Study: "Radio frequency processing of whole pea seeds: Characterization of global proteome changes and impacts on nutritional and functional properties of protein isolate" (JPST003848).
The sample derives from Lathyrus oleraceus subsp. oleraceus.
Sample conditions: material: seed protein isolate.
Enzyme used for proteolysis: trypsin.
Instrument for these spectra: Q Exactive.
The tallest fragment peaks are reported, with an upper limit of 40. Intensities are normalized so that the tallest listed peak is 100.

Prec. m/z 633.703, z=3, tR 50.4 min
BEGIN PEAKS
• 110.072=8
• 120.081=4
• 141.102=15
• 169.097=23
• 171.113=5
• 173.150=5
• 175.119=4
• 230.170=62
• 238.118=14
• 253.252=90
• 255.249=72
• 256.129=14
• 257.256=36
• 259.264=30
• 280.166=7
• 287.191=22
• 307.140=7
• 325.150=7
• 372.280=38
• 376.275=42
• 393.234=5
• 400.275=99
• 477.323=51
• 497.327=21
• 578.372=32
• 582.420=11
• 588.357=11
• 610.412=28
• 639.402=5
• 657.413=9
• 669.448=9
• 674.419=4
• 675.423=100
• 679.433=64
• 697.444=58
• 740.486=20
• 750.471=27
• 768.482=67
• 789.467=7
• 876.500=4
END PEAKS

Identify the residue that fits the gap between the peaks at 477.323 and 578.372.
The separation is 101.049, consistent with threonine (T) at residue mass 101.048.

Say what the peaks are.
- y1 +K(tmt), 376.275
- y2 +T, 477.323
- y3 +T, 578.372
- y4 +P, 675.423
- y5 +N, 789.467
- y6 +S, 876.500
- b1 +(tmt)-G, 287.191
- b2 +I, 400.275
- b3 +P, 497.327
- b4 +L, 610.412
- b5 +S, 697.444
- b6 +A, 768.482
- y4-H2O, 657.413
- b5-H2O, 679.433
- b6-H2O, 750.471
- a2, 372.280
- a4, 582.420
- a5, 669.448
- a6, 740.486
- internal AP-CO, 141.102
- internal AP, 169.097
- internal SAP-H2O, 238.118
- internal SAP, 256.129
- whole tag, 230.170

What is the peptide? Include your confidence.
(tmt)-GIPLSAPASSNPTTK(tmt) (99%)

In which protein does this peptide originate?
Altered inheritance of mitochondria protein 1 (KIW84_011109, A0A9D5BC66, Pisum sativum), residues 705 to 719.

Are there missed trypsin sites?
No missed cleavages.

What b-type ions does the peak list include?
b1, b2, b3, b4, b5 and b6.